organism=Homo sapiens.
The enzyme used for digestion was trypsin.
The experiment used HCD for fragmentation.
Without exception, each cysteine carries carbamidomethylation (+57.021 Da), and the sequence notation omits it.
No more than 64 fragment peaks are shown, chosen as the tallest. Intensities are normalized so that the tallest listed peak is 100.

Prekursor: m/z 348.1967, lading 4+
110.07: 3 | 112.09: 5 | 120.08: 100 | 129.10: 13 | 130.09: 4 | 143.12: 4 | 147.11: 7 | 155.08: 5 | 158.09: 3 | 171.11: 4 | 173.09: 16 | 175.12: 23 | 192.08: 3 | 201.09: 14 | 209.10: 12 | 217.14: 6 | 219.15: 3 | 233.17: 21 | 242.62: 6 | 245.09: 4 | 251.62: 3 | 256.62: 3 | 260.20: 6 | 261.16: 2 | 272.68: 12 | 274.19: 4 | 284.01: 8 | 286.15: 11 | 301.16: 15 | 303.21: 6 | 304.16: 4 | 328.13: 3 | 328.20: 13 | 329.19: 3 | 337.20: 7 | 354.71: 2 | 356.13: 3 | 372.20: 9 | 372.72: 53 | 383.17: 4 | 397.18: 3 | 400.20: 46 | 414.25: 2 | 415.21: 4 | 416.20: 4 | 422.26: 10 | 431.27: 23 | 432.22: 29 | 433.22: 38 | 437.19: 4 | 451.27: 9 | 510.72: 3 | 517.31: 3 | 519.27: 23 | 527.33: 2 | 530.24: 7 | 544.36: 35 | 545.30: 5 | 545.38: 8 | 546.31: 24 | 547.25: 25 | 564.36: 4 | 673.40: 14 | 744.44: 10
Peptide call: RENFVAEIQKR
Match probability: 99%
Could also be: nothing close
PTMs: none; Formula: C60H100N20O18; Mass error: +3.8 ppm; Matched intensity: 61%; Cleavages seen: 9 of 10; Protein match: Histidine--tRNA ligase, mitochondrial (HARS2, P49590); Protein positions: 492-502; Observed mass: 1388.758 Da
Peaks accounted for:
175.12	y1
303.21	y2
431.27	y3
544.36	y4
272.68	y4^2
673.40	y5
337.20	y5^2
744.44	y6
372.72	y6^2
422.26	y7^2
286.15	b2
400.20	b3
158.09	y1-NH3
414.25	y3-NH3
527.33	y4-NH3
328.20	y5-H2O^2
383.17	b3-NH3
530.24	b4-NH3
372.20	a3
143.12	int. VA-CO
171.11	int. VA
173.09	int. AE-CO
201.09	int. AE
432.22	int. NFVA
112.09	imm. R-NH3
120.08	imm. F